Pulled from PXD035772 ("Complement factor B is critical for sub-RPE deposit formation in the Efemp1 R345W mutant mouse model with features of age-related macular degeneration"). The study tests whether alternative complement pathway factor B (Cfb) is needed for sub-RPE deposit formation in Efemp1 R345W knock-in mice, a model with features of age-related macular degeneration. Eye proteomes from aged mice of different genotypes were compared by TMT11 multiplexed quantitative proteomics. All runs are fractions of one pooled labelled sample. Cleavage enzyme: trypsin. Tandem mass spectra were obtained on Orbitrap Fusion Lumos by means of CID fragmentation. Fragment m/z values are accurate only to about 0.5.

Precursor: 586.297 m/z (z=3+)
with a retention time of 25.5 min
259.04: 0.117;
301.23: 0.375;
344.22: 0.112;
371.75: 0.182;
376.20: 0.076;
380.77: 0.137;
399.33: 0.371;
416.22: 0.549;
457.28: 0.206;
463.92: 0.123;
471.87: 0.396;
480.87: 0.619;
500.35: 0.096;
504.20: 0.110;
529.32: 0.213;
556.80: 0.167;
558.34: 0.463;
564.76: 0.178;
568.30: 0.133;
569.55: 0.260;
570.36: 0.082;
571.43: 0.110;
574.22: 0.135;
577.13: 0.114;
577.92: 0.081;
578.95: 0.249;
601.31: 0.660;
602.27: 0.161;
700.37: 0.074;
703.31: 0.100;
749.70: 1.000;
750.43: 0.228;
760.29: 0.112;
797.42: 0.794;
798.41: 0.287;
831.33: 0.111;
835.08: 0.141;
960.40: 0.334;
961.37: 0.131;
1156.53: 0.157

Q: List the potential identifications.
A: [TMT6plex]-GGGGTGSGAEPVPGASNR
Match probability: 99%

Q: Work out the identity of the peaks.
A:
- a1, 259.04
- y6 2+, 301.23
- b2, 344.22
- y3, 376.20
- b8 2+, 380.77
- y8 2+, 399.33
- b9 2+, 416.22
- y9 2+, 463.92
- b10-H2O 2+, 471.87
- b10 2+, 480.87
- y5, 504.20
- b11 2+, 529.32
- y12 2+, 571.43
- b12 2+, 578.95
- y6, 601.31
- y6 13C, 602.27
- y7, 700.37
- b7, 703.31
- b8, 760.29
- y8, 797.42
- y8 13C, 798.41
- b9, 831.33
- b10, 960.40
- b10 13C, 961.37
- b12, 1156.53

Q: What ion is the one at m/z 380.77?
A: m/z 380.77 is due to b8 2+, that is, the first 8 residues (GGGGTGSG), charge 2+.

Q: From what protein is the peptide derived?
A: Protein unc-119 homolog A (Unc119, Q9Z2R6), residues 6 to 23.

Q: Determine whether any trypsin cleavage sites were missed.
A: The peptide contains none.

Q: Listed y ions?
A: y3, y5, y6, y7, y8, y9 and y12.